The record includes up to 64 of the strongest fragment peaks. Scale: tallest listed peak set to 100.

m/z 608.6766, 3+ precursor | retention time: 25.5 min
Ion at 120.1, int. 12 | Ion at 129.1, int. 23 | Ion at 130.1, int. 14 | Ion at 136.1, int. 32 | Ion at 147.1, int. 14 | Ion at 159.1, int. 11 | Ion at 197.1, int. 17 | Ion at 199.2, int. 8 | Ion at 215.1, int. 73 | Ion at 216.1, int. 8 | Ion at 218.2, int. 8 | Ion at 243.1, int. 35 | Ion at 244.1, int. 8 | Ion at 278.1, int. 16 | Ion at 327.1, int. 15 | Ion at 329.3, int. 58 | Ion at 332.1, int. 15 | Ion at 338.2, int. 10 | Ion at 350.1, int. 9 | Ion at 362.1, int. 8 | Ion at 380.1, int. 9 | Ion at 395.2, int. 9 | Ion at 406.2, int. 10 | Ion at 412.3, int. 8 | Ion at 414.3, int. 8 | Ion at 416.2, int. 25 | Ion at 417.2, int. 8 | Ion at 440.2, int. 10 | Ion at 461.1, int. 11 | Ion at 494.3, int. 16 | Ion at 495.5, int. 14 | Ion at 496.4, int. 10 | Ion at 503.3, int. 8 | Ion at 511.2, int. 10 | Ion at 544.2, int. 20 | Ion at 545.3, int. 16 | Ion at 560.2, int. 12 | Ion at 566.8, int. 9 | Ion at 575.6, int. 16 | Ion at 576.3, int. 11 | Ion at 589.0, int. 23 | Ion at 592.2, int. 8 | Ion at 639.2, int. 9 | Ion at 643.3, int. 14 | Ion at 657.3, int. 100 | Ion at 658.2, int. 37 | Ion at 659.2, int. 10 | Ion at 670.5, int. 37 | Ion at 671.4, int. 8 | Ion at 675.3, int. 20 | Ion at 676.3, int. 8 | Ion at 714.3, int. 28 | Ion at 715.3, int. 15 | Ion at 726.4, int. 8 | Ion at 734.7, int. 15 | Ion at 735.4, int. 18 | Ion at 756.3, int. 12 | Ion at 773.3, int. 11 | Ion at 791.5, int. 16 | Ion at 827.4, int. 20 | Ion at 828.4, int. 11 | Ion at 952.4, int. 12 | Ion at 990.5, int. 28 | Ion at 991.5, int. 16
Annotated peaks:
m/z 147.1: y1 +K
m/z 218.2: y2 +A
m/z 416.2: y4 +PT
m/z 544.2: y5 +K
m/z 643.3: y6 +V
m/z 714.3: y7 +A
m/z 827.4: y8 +L
m/z 414.3: y8++
m/z 990.5: y9 +Y
m/z 589.0: y11++ +SV
m/z 670.5: y12++ +Y
m/z 791.5: y14++ +IE
m/z 243.1: b2 +EI
m/z 338.2: b3-H2O
m/z 215.1: a2
m/z 735.4: b6 or y13++
m/z 136.1: imm. Y
m/z 417.2: y4 iso1
m/z 715.3: y7 iso1
m/z 828.4: y8 iso1
m/z 991.5: y9 iso1
Peptide call: EIIEYSVYLAVKPTAK (99%)
Precursor error: -0.0 ppm | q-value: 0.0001 | From protein: Host cell factor (Hcf, Q9V4C8) | Location: 1374-1389 | Residues the ladder does not order: E1-I2, I3-E4, S6-V7, P13-T14

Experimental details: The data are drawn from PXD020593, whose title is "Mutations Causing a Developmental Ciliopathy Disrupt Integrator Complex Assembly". The study's record names Drosophila melanogaster and Homo sapiens. Recorded for this sample: strain: S2. enzyme=trypsin. The data come from Orbitrap Fusion. Fragments were measured at unit resolution, so match them within 0.5 m/z.